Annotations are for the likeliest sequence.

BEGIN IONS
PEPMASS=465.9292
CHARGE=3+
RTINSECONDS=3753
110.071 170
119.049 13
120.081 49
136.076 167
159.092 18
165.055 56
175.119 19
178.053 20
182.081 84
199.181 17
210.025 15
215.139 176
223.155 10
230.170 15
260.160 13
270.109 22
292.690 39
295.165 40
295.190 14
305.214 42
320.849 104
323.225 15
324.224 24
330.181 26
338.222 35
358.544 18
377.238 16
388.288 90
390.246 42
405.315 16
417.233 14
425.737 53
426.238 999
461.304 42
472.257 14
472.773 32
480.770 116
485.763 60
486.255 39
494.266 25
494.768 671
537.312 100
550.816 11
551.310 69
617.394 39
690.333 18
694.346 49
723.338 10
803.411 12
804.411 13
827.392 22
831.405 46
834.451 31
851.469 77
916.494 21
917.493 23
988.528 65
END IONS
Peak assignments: 110.071: immonium H; 120.081: immonium F; 136.076: immonium Y; 182.081: y1; 295.165: y2; 295.190: b2²⁺; 305.214: tag ion; 417.233: b4-H2O²⁺; 426.238: b4²⁺; 485.763: b5-H2O²⁺; 486.255: b5-NH3²⁺; 494.768: b5²⁺; 551.310: b6²⁺; 834.451: b4-NH3; 851.469: b4; 988.528: b5
Possible sequences:
#1 (+304.21)-QRFDHILY, probability 98%
PTMs: a TMTpro tag on the N-terminus
Molecular formula: C59[13C]7H99N15[15N]2O16
Precursor mass error: +1.9 ppm
Intensity explained: 64%
Bond coverage: 5 of 7
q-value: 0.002
Measured neutral mass: 1394.766 Da
Termini: one end was not made by the enzyme

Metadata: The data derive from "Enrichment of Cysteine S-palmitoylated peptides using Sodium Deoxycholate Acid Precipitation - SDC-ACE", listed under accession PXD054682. Species in the dataset: Acyrthosiphon pisum and Mus musculus. The digest was prepared with trypsin. Fragmentation used: HCD.